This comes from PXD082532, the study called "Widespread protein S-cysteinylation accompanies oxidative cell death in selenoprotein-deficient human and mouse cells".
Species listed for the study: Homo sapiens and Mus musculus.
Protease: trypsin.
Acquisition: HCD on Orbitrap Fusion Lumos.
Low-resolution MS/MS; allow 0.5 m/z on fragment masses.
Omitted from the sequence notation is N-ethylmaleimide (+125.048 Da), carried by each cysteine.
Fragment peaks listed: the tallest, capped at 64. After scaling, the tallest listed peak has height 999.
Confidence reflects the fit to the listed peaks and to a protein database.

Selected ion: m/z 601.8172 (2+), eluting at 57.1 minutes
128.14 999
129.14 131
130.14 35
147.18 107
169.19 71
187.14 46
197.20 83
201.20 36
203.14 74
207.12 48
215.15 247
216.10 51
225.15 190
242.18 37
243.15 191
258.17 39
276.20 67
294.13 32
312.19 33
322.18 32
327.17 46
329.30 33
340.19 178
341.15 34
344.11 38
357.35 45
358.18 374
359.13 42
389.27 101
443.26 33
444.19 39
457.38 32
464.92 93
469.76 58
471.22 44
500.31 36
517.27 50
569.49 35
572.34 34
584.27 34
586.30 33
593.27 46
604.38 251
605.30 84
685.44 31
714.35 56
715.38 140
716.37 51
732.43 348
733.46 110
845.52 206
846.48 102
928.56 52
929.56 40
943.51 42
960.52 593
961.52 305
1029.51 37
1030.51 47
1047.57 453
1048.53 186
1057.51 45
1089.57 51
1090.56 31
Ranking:
  [+42.0106]-ISDIQSQLEK (75%)
Precursor neutral mass: 1201.620 Da
Peak assignments: 128.14 a1; 147.18 y1; 215.15 a2; 225.15 b2-H2O; 243.15 b2; 258.17 y2-H2O; 276.20 y2; 340.19 b3-H2O; 358.18 b3; 359.13 b3 iso1; 389.27 y3; 443.26 a4; 471.22 b4; 500.31 y4-NH3; 517.27 y4; 586.30 y5-H2O; 604.38 y5; 605.30 y5 iso1; 714.35 y6-H2O; 715.38 y6-NH3; 716.37 y6-NH3 iso1; 732.43 y6; 733.46 y6 iso1; 845.52 y7; 846.48 y7 iso1; 943.51 y8-NH3; 960.52 y8; 961.52 y8 iso1; 1029.51 y9-H2O; 1030.51 y9-NH3; 1047.57 y9; 1048.53 y9 iso1